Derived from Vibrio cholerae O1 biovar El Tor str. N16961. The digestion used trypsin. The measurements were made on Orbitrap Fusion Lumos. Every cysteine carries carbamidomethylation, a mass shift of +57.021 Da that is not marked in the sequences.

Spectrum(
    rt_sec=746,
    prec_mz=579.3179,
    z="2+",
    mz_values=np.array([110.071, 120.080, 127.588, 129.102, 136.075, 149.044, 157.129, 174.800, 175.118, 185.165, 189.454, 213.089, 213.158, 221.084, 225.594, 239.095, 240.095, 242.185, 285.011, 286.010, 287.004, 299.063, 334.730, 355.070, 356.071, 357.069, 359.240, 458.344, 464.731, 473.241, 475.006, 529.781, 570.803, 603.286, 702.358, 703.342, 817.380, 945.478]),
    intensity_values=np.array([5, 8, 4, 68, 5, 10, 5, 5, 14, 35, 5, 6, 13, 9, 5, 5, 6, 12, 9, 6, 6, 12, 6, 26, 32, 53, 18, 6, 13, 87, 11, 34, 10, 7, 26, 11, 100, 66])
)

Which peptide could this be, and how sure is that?
VLKDNNDLAR (99%)

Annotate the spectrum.
175.118	y1
359.240	y3
702.358	y6
817.380	y7
945.478	y8
473.241	y8^2
529.781	y9^2
213.158	b2
464.731	y8-NH3^2
185.165	a2
570.803	parent-NH3^2
242.185	internal-LK

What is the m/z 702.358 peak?
The peak at m/z 702.358 comes from y6, that is, the last 6 residues (NNDLAR), charge 1+.

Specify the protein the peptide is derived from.
Protein HflC (hflC, Q9KV08), residues 37 to 46.

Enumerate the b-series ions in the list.
b2.